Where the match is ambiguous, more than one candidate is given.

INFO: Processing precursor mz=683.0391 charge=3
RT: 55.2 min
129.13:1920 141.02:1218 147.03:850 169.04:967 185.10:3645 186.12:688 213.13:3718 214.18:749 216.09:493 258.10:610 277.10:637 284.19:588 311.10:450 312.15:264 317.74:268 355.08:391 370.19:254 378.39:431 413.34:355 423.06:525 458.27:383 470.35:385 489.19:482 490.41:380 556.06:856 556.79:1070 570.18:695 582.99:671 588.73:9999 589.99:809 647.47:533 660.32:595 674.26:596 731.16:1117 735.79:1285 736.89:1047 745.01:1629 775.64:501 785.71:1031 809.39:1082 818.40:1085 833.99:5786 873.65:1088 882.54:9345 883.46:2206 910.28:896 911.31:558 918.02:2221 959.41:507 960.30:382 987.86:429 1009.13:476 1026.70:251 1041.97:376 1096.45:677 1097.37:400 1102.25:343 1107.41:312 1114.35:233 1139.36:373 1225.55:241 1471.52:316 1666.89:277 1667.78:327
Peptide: VLAPPVNMESVHLRVEEK
Posterior probability: 99%
PTMs: none | Molecular formula: C90H151N25O27S | Precursor error: +1.1 ppm | Cleavages seen: 10 of 17 | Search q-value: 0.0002 | Measured neutral mass: 2046.095 Da
Annotation: 588.73 is y15^3, 882.54 is y15^2, 833.99 is y14^2, 213.13 is b2, 185.10 is a2, 918.02 is y16^2, 129.13 is y1-18, 735.79 is y12^2, 873.65 is y15-18^2, 785.71 is y13^2, 910.28 is y7, 147.03 is y1, 1096.45 is y9, 258.10 is y2-18, 674.26 is b7-17, 660.32 is y5, 284.19 is b3, 911.31 is y7+i, 1097.37 is y9+i, 1667.78 is y14+i, 1666.89 is y14, 1225.55 is y10

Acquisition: The sample was prepared from Xenopus laevis. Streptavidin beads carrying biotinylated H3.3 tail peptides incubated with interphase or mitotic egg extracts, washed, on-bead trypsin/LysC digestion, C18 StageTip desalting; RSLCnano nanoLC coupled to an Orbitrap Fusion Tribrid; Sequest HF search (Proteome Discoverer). Experimental condition: material: egg extract; extract: biotinylated H3.3 N-terminal tail peptide pull-down, streptavidin beads. The proteins had been digested by trypsin. Fragment ions were generated by HCD. Fragment masses are of low resolution, good to about 0.5 m/z.